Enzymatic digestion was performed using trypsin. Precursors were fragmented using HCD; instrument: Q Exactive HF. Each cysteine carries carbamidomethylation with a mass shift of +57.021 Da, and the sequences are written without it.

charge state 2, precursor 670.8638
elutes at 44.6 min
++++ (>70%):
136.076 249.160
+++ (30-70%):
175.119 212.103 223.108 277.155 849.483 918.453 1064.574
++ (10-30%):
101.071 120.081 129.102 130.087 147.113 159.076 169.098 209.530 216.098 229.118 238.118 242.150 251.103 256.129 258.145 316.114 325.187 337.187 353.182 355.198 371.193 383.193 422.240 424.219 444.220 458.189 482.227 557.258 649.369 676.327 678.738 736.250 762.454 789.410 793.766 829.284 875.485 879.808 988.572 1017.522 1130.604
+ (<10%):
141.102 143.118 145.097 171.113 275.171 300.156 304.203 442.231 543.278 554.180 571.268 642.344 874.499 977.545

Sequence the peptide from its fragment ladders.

In neutral form, the 2+ precursor at m/z 670.8638 has a mass of 1339.713 Da.

y series read C-terminus first; origin at water plus a proton (19.018):
y1 147.113: +128.095 = K
y2 275.171: +128.058 = Q
y3 422.240: +147.069 = F
y5 649.369: +227.129 = a gap, perhaps A + R, or L/I + N, or Q + V
y6 762.454: +113.085 = L/I
y7 849.483: +87.029 = S
y8 977.545: +128.062 = Q
y9 1064.574: +87.029 = S
Step from the final y ion to the whole peptide (MH+): 276.15 = a gap, perhaps L/I + Y

Result: [276.15]SQSL[227.129]FQK, incomplete where a mass is shown. L = Leu or Ile.

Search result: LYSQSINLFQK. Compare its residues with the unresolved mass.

The gap of 276.15 is LY, calculated 276.147.
The gap of 227.129 is NL, calculated 227.127.
Its calculated mass is 1339.714 Da, and the precursor gives 1339.713.

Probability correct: 0.99
Assigned peaks: 101.07: imm Q | 120.08: imm F | 129.10: y1-18 | 130.09: y1-17 | 136.08: imm Y | 147.11: y1 | 249.16: a2 | 258.15: y2-17 | 275.17: y2 | 277.16: b2 | 325.19: y5^2 | 422.24: y3 | 649.37: y5 | 762.45: y6 | 849.48: y7 | 977.55: y8 | 1064.57: y9